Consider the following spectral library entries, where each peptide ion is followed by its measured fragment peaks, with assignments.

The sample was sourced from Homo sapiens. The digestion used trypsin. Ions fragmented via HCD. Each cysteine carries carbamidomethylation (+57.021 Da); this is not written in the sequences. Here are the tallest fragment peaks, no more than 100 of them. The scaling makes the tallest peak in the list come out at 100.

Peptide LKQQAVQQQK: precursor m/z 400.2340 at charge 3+
101.072 30 Imm-Q
110.072 19
125.264 9
125.857 10
127.879 11
129.066 12
129.103 100 y_1-H2O
130.087 14 y_1-NH3
147.113 20 y_1
164.861 12
175.119 21
178.053 24
202.065 10
204.583 40
213.043 11
239.114 25
240.099 22
240.135 15
257.125 21
257.160 22 y_2-H2O
258.145 19 y_2-NH3
262.663 33
271.177 17
275.172 13 y_2
276.661 19 b_5-NH3 2+
285.156 15
292.679 15
292.996 13
302.206 22
311.136 17
331.197 13
340.187 21
348.456 13
370.193 30
370.392 12
370.594 18
376.895 23
385.221 31 y_3-H2O
386.204 32 y_3-NH3
390.807 14
403.229 14 y_3
418.996 41
425.007 13
441.283 14
458.233 27
459.773 26
474.024 16
476.911 13
495.252 19
513.279 41 y_4-H2O
514.260 68 y_4-NH3
516.315 14
531.288 29 y_4
543.308 31 y_9 2+
552.315 29 b_5-NH3
569.344 17 b_5
584.352 21
630.356 20 y_5
701.397 17 y_6
789.350 11
1048.867 13
1174.020 14
Estimated probability: 99%

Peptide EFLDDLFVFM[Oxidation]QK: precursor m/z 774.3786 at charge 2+
110.072 11
120.081 36 Imm-F
129.103 11 y_1-H2O
130.087 9 y_1-NH3
147.113 15 y_1
155.082 9
156.366 5
160.043 6
161.096 7
170.727 6
175.071 8
178.054 29
195.874 7
200.140 7
203.067 13
210.025 35
212.104 7
212.167 6
218.517 5
225.099 6
229.118 10
231.113 19
242.078 10
243.110 14
249.124 56 a_2
258.145 7 y_2-NH3
259.108 19 b_2-H2O
273.527 6
276.134 14
277.118 33 b_2
295.113 6
302.210 47
329.110 10
344.146 26 LDD internal
347.121 8
353.146 14
356.193 8
371.155 6
372.193 23 b_3-H2O
390.178 11
422.177 8
422.207 24 y_3
424.207 6
446.118 7
461.211 7
487.219 13 b_4-H2O
491.217 9 FLDD internal
505.277 14 y_4-CH4SO
539.283 18
568.278 8
569.275 44 y_4
574.299 10
575.246 10
577.284 22
593.257 9
602.248 28 b_5-H2O
604.348 11 y_5-CH4SO
615.281 8
662.320 7
664.297 8
668.343 35 y_5
670.324 16
751.414 21 y_6-CH4SO
756.009 7
783.406 13
811.365 11
815.415 48 y_6
852.353 9
909.167 7
928.500 12 y_7
993.866 7
999.477 10
1043.523 18 y_8
1053.466 13
1056.504 22
1094.555 20 y_9-CH4SO
1153.556 100
1158.548 28 y_9
1207.643 13 y_10-CH4SO
1271.628 20 y_10
Estimated probability: 99%